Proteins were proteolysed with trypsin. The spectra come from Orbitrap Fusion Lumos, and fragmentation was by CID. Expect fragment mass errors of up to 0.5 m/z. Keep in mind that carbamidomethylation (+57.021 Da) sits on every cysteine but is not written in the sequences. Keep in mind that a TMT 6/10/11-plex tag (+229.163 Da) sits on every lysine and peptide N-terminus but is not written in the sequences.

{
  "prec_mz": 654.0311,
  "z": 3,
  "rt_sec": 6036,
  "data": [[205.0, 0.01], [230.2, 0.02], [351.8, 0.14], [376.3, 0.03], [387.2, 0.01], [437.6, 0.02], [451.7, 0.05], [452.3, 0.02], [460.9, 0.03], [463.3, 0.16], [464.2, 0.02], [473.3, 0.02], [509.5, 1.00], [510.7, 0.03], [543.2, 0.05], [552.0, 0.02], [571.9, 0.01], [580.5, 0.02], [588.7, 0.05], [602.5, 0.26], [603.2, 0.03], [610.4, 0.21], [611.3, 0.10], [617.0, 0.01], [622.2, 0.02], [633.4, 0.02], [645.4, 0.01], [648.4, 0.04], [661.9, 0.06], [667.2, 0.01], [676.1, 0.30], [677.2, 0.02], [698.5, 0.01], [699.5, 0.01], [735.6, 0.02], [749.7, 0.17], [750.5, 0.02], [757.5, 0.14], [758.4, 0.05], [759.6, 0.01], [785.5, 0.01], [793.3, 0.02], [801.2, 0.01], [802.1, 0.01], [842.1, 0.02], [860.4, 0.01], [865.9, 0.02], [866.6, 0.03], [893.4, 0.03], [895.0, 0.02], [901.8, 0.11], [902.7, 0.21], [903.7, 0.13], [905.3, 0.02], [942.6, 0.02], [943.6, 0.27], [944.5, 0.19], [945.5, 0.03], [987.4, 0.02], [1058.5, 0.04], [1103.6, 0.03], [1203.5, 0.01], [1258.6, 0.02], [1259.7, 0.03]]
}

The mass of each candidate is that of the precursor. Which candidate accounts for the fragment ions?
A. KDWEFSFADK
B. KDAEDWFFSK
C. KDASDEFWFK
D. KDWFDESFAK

B; KDAEDWFFSK.

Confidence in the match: 99%
Identified fragments:
y1: 376.3
y2: 463.3
y3: 610.4
y4: 757.5
y5: 943.6
y6: 1058.5
y8: 1258.6
b2 2+: 351.8
b4: 902.7
b4 2+: 451.7
b5 2+: 509.5
b6 2+: 602.5
b7 2+: 676.1
b8 2+: 749.7
prec-H2O 3+: 648.4
y2 M+1: 464.2
y3 M+1: 611.3
y4 M+1: 758.4
b4 M+1: 903.7
y5 M+1: 944.5